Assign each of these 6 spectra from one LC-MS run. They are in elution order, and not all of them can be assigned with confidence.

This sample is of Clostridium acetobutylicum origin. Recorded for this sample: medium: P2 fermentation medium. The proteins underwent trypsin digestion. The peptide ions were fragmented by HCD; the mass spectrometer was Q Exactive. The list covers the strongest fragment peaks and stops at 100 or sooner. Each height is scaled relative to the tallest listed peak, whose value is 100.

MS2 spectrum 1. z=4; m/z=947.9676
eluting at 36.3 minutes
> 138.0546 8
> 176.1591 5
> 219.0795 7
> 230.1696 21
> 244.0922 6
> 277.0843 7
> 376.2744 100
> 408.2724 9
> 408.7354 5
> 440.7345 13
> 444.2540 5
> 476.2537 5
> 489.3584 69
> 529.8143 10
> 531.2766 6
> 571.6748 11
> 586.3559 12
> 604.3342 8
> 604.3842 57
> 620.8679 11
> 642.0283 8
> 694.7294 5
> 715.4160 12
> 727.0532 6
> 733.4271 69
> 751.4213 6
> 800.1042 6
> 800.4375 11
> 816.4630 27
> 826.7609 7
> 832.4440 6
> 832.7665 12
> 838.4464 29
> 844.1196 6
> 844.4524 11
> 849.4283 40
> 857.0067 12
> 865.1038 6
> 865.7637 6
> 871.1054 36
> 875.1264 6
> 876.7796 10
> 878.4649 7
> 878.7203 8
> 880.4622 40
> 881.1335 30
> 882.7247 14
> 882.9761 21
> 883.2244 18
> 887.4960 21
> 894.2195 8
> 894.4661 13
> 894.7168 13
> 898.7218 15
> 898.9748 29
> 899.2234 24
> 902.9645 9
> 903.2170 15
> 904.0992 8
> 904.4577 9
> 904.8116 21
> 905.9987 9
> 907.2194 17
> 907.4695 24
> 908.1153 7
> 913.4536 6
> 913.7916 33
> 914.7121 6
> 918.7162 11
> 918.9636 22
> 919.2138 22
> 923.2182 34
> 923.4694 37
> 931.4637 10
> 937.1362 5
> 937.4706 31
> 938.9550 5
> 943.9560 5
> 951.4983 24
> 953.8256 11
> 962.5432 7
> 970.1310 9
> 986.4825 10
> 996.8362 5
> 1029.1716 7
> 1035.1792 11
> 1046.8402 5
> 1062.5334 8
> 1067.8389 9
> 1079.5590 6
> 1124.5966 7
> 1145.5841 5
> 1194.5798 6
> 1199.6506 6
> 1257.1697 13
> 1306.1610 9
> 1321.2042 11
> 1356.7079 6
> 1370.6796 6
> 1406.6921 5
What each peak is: y1 (376.2744), y2 (489.3584), y3 (604.3842), y4 (733.4271), y5 (880.4622), y5²⁺ (440.7345), y6 (951.4983), y6²⁺ (476.2537), y7 (1079.5590), y8 (1194.5798), b3²⁺ (408.2724), b5²⁺ (529.8143), b6²⁺ (586.3559), b9²⁺ (905.9987), b9³⁺ (604.3342), b10²⁺ (962.5432), b10³⁺ (642.0283), b19³⁺ (970.1310), y4-H2O (715.4160), y5-CH4SO (816.4630), y5-CH4SO²⁺ (408.7354), y6-CH4SO (887.4960), y6-CH4SO²⁺ (444.2540), y7-NH3 (1062.5334), y7-H2O²⁺ (531.2766), b7-H3PO4²⁺ (620.8679), b9-H3PO4²⁺ (857.0067), b17-H3PO4²⁺ (1306.1610), prec-H3PO4⁴⁺ (923.2182), intact tag (230.1696), prec-H3PO4⁴⁺ isotope (923.4694)
Proposed sequence: [TMT6plex]-EK[TMT6plex]VNELS[Phospho]K[TMT6plex]DIGS[Phospho]ESTEDQAM[Oxidation]EDIK[TMT6plex] as its M+1 isotope
Chance of being right: 0.45
Other possibilities: [TMT6plex]-EK[TMT6plex]VNELS[Phospho]K[TMT6plex]DIGSES[Phospho]TEDQAM[Oxidation]EDIK[TMT6plex] as its M+1 isotope (prob. 0.35); [TMT6plex]-EK[TMT6plex]VNELS[Phospho]K[TMT6plex]DIGSEST[Phospho]EDQAM[Oxidation]EDIK[TMT6plex] as its M+1 isotope (prob. 0.20)

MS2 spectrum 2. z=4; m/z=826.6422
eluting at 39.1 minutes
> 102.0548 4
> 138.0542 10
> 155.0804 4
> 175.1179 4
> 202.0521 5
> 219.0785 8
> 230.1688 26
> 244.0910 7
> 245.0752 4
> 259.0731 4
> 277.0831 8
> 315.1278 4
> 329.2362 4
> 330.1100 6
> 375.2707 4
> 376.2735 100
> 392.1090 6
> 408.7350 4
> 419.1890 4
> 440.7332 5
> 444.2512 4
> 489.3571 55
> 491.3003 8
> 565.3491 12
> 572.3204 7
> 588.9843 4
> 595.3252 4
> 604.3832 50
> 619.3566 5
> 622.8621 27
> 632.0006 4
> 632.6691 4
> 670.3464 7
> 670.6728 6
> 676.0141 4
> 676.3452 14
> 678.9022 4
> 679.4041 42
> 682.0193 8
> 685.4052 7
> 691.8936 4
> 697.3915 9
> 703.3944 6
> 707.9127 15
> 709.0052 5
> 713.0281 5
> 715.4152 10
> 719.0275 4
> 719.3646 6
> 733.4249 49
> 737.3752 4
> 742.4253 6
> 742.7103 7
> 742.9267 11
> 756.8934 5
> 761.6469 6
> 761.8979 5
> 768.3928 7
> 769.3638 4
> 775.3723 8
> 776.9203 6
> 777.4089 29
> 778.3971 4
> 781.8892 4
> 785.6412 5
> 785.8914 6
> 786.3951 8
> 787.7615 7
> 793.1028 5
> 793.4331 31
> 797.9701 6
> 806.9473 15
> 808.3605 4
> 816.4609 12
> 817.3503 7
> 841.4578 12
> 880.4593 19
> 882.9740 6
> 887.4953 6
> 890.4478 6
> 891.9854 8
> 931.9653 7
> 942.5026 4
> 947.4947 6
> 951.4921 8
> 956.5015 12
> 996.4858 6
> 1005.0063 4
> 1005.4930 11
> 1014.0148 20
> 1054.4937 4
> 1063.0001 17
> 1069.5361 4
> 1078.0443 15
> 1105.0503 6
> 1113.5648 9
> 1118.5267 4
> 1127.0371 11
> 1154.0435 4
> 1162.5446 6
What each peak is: y1 (376.2735), y2 (489.3571), y3 (604.3832), y4 (733.4249), y5 (880.4593), y5²⁺ (440.7332), y6 (951.4921), b1 (329.2362), b3 (572.3204), b4 (685.4052), b6²⁺ (565.3491), b7²⁺ (622.8621), b8²⁺ (679.4041), b9²⁺ (707.9127), y4-H2O (715.4152), y5-CH4SO (816.4609), y5-CH4SO²⁺ (408.7350), y6-CH4SO (887.4953), b10-H3PO4²⁺ (742.4253), b11-H3PO4²⁺ (806.9473), b12-H3PO4²⁺ (890.4478), b14-H3PO4²⁺ (1005.4930), b15-H3PO4²⁺ (1063.0001), b16-H3PO4²⁺ (1127.0371), b17-H3PO4²⁺ (1162.5446), internal AM[Oxidation] (219.0785), internal NE (244.0910), internal ED (245.0752), internal M[Oxidation]E-H2O (259.0731), internal M[Oxidation]E (277.0831), internal DQA (315.1278), internal M[Oxidation]ED (392.1090), E immonium (102.0548), intact tag (230.1688), b10-H3PO4²⁺ isotope (742.9267)
Proposed sequence: [TMT6plex]-VNELSK[TMT6plex]DIGS[Phospho]ES[Phospho]TEDQAM[Oxidation]EDIK[TMT6plex] as its M+2 isotope
Chance of being right: 0.80
Other possibilities: [TMT6plex]-VNELSK[TMT6plex]DIGS[Phospho]EST[Phospho]EDQAM[Oxidation]EDIK[TMT6plex] as its M+2 isotope (prob. 0.15)

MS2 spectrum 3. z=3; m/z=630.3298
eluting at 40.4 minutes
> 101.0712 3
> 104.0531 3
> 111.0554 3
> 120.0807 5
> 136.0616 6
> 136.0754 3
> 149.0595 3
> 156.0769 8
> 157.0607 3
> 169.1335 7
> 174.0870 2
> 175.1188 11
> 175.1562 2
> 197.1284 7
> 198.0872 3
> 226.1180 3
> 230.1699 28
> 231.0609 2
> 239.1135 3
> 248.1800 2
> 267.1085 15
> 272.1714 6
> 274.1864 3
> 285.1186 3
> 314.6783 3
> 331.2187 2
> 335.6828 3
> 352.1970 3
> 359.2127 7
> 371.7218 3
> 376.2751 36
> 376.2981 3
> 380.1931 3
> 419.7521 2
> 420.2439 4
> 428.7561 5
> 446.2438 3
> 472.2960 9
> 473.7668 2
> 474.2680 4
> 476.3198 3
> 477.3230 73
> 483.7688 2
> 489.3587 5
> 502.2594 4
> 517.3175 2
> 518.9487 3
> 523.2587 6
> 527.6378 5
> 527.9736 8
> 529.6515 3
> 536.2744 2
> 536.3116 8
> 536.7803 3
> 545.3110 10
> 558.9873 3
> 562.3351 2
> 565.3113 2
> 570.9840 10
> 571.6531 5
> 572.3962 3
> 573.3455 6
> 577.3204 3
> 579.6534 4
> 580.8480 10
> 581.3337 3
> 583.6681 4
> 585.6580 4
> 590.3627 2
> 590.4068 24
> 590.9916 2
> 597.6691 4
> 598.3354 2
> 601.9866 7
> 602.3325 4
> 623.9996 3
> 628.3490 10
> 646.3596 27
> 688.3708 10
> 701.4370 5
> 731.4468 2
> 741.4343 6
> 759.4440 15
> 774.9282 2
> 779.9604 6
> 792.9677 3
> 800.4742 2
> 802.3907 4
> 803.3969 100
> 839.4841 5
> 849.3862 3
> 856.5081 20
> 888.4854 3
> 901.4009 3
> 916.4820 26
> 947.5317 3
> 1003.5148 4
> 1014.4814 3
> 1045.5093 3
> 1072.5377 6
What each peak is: y1 (376.2751), y2 (477.3230), y3 (590.4068), b1 (359.2127), b2 (472.2960), b3 (573.3455), b4 (688.3708), b5 (803.3969), b6 (916.4820), b7 (1003.5148), y3-H2O (572.3962), y4-NH3 (701.4370), b8-H3PO4 (1072.5377), a1 (331.2187), a6 (888.4854), internal DD (231.0609), Q immonium (101.0712), intact tag (230.1699)
Proposed sequence: [TMT6plex]-ELTDDISS[Phospho]QLTK[TMT6plex] as its M+1 isotope
Chance of being right: 0.95
Molecular formula: C72[13C]8H137N16[15N]2O31P
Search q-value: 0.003

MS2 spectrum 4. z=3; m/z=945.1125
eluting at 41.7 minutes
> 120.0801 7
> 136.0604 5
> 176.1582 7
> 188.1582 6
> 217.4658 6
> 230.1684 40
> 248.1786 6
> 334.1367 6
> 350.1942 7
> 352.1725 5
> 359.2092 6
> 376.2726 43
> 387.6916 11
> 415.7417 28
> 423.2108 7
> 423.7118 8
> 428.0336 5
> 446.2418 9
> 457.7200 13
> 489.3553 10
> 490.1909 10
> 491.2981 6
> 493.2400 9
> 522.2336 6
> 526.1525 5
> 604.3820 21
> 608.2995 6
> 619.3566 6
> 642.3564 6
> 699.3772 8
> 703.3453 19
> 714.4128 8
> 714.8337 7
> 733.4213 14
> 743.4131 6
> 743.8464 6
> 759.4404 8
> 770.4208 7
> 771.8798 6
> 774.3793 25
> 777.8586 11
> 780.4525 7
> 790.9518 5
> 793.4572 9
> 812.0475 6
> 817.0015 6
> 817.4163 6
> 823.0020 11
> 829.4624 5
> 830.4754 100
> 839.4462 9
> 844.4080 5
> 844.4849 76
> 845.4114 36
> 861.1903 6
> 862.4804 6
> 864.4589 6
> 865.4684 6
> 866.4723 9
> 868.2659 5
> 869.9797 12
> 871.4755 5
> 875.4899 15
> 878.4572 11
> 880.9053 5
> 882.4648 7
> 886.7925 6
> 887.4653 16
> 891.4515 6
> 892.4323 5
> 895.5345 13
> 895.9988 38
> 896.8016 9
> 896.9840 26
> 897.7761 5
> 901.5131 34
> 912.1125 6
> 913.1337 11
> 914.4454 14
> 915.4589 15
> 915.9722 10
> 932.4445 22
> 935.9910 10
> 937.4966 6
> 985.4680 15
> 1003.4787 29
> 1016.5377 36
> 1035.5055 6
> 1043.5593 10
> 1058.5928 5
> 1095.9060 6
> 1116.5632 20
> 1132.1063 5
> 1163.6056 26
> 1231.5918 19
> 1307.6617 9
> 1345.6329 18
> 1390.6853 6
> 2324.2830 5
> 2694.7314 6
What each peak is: y3 (604.3820), y4 (733.4213), y5 (830.4754), y5²⁺ (415.7417), y6 (901.5131), y7 (1016.5377), y8 (1163.6056), y10 (1307.6617), b2 (446.2418), b4 (703.3453), b5 (774.3793), b6 (845.4114), b7 (932.4445), b8 (1003.4787), b9 (1116.5632), b10 (1231.5918), b11 (1345.6329), y11-H3PO4 (1390.6853), b8-H2O (985.4680), a6 (817.4163), internal FDA (334.1367), internal PEK[TMT6plex]D (699.3772), F immonium (120.0801), intact tag (230.1684)
Proposed sequence: [TMT6plex]-SEQEAASALDNT[Phospho]GSFDAPEK[TMT6plex]DL
Chance of being right: 0.90
Other possibilities: [TMT6plex]-SEQEAASALDNTGS[Phospho]FDAPEK[TMT6plex]DL (prob. 0.10)
Molecular formula: C111[13C]8H188N27[15N]2O48P
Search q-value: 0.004
Termini: one end was not made by the enzyme

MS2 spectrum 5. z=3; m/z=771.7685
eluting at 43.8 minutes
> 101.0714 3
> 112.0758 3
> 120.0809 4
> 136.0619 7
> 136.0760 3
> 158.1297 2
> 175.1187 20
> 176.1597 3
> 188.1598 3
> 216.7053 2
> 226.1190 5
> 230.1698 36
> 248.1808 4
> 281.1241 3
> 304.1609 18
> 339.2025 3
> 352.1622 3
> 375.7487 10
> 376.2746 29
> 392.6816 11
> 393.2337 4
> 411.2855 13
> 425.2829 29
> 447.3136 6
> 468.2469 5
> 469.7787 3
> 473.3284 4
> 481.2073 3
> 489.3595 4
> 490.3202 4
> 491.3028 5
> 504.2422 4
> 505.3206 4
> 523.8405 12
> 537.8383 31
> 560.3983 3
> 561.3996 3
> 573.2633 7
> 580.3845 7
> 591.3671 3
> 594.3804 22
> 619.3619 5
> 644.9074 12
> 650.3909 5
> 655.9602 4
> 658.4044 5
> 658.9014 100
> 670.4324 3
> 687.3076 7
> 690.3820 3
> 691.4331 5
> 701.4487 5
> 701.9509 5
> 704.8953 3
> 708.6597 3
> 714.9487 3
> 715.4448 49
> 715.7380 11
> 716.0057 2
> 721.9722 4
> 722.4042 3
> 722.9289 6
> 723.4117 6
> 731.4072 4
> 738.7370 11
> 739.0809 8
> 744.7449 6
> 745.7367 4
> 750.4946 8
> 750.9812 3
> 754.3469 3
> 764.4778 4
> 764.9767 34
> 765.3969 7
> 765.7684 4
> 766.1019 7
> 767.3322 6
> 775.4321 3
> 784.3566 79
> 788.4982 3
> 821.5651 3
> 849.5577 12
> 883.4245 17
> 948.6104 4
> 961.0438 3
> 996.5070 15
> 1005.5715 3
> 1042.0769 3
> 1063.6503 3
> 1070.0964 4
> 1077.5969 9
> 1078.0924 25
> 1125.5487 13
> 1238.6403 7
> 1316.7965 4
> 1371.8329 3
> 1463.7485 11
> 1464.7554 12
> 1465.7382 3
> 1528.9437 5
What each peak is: y1 (175.1187), y2 (304.1609), y4 (504.2422), b1 (393.2337), b2 (750.4946), b2²⁺ (375.7487), b3 (849.5577), b3²⁺ (425.2829), b5²⁺ (537.8383), b6²⁺ (594.3804), b7 (1316.7965), b7²⁺ (658.9014), b8²⁺ (715.4448), b9 (1528.9437), b9²⁺ (764.9767), b14²⁺ (1005.5715), b15²⁺ (1070.0964), y5-H2O (573.2633), y7-H2O (767.3322), b7-NH3²⁺ (650.3909), a3 (821.5651), prec-H2O³⁺ (765.7684), internal PQ (226.1190), internal PQL (339.2025), internal PQLE (468.2469), Q immonium (101.0714), Y immonium (136.0760), intact tag (230.1698), prec-H2O³⁺ isotope (766.1019)
Proposed sequence: [TMT6plex]-YK[TMT6plex]VPQLEIVPN[Ammonia-loss]SAEER
Chance of being right: 0.70

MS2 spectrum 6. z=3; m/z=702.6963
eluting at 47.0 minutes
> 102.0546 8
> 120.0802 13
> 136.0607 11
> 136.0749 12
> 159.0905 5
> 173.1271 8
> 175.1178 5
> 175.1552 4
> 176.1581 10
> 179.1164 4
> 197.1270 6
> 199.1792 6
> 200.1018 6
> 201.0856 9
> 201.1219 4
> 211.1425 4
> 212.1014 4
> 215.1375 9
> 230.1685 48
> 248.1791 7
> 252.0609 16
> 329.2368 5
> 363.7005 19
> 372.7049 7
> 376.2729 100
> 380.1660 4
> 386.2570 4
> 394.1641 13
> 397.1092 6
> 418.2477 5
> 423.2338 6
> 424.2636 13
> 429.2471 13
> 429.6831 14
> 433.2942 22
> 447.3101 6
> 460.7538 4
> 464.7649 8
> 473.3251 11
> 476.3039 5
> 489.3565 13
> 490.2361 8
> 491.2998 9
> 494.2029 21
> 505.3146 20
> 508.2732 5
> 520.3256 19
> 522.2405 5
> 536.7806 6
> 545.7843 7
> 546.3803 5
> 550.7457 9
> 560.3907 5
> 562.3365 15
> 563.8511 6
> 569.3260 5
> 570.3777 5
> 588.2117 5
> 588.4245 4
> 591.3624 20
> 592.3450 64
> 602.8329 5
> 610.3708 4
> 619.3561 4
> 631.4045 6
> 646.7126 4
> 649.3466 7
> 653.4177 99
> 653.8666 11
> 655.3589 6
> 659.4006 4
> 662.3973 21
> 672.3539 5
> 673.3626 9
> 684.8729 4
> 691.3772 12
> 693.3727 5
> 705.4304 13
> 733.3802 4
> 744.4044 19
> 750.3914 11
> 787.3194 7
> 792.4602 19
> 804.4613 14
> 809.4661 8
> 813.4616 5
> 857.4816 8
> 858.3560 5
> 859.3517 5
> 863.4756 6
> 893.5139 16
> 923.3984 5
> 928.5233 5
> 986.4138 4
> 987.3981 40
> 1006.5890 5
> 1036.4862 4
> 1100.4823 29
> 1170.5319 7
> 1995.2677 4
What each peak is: y1 (376.2729), y2 (491.2998), y3 (562.3365), y4 (691.3772), y5 (804.4613), b4 (649.3466), b5 (750.3914), b6 (863.4756), y4-H2O (673.3626), b9-H2O (1170.5319), E immonium (102.0546), Y immonium (136.0749), intact tag (230.1685)
Proposed sequence: [TMT6plex]-AQGYTIGT[Phospho]SLLEADK[TMT6plex] as its M+1 isotope
Chance of being right: 0.50
Other possibilities: [TMT6plex]-AQGYTIGTS[Phospho]LLEADK[TMT6plex] as its M+1 isotope (prob. 0.30)